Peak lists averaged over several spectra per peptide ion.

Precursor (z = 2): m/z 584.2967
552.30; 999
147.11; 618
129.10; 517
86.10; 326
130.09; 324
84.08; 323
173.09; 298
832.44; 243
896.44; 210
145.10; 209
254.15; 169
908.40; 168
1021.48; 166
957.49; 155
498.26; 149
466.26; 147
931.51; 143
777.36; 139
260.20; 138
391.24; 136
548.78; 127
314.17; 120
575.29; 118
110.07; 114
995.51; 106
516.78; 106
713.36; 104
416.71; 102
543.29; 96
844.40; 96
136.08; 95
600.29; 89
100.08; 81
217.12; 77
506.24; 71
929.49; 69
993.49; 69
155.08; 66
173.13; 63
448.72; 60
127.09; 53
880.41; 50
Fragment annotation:
m/z 147.11: y1
m/z 260.20: y2
m/z 391.24: y3
m/z 896.44: y7
m/z 448.72: y7(2+)
m/z 995.51: y8
m/z 498.26: y8(2+)
m/z 548.78: y9(2+)
m/z 173.09: b2
m/z 777.36: b7
m/z 908.40: b8
m/z 1021.48: b9
m/z 129.10: y1-H2O
m/z 130.09: y1-NH3
m/z 832.44: y7-CH4SO
m/z 931.51: y8-CH4SO
m/z 466.26: y8-CH4SO(2+)
m/z 516.78: y9-CH4SO(2+)
m/z 155.08: b2-H2O
m/z 254.15: b3-H2O
m/z 713.36: b7-CH4SO
m/z 844.40: b8-CH4SO
m/z 957.49: b9-CH4SO
m/z 145.10: a2
m/z 880.41: a8
m/z 993.49: a9
m/z 552.30: parent-CH4SO(2+)
m/z 575.29: parent-H2O(2+)
m/z 84.08: immonium K-NH3
m/z 86.10: immonium L/I
Top candidate: ATVSM[+15.9949]RDMLK - 0.99
Elemental formula: C47H86N14O16S2; Explained intensity: 86%; Source protein: Small ribosomal subunit protein uS2 (rpsB, P0A7V0); Taxon: Escherichia coli

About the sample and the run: Taxon: Escherichia coli. Acquired with HCD fragmentation.